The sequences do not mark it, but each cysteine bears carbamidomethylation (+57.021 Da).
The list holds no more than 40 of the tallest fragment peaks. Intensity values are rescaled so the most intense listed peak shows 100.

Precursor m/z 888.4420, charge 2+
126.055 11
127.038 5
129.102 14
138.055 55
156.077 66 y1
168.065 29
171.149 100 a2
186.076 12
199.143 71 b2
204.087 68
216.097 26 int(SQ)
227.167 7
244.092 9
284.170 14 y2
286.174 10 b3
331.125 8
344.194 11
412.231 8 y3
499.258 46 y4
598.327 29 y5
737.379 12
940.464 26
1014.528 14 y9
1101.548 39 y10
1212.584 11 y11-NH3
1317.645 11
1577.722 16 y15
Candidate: VVSSSSQSTSEVVSQKH
Match probability: 0.99
PTMs: none | Theoretical neutral mass: 1774.8697 Da | Error: -0.2 ppm | Explained intensity: 62% | From protein: Keratin 92 (krt92, A0A8M1N5Q5) | Location: 414-430 | Taxon: Danio rerio

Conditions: Biological source: Danio rerio. Sample details: material: whole larvae; time: 6 days post fertilization. Proteolytic enzyme: trypsin. The data come from Q Exactive.